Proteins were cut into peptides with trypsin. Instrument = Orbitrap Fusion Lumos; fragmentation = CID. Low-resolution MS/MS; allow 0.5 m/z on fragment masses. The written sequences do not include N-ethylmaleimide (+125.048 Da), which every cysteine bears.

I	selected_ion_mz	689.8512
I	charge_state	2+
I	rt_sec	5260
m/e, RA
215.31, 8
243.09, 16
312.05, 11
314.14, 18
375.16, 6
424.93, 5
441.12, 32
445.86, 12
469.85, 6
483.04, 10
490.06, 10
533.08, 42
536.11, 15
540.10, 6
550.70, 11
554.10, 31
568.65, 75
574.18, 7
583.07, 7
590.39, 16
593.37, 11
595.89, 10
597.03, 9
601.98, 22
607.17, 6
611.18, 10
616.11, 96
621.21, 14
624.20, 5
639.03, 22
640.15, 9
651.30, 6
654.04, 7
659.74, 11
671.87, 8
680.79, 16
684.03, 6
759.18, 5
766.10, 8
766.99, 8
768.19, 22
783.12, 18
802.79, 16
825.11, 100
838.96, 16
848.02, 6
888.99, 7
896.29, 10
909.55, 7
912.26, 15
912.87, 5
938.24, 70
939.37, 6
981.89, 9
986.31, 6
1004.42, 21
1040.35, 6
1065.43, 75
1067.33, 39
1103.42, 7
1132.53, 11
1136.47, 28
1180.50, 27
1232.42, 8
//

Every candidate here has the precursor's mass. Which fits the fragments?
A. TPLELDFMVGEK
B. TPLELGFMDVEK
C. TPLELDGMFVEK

Choose B, TPLELGFMDVEK.

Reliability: 0.99
Peak labels: 825.11 = y(7) | 938.24 = y(8) | 1067.33 = y(9) | 441.12 = b(4) | 554.10 = b(5) | 1180.50 = y(10) | 768.19 = y(6) | 1004.42 = b(9) | 680.79 = prec-H2O++ | 536.11 = b(5)-H2O | 621.21 = y(5) | 312.05 = b(3) | 611.18 = b(6) | 490.06 = y(4) | 1232.42 = b(11) | 1103.42 = b(10) | 375.16 = y(3) | 939.37 = y(8) M+1 | 986.31 = b(9)-H2O | 469.85 = y(8)++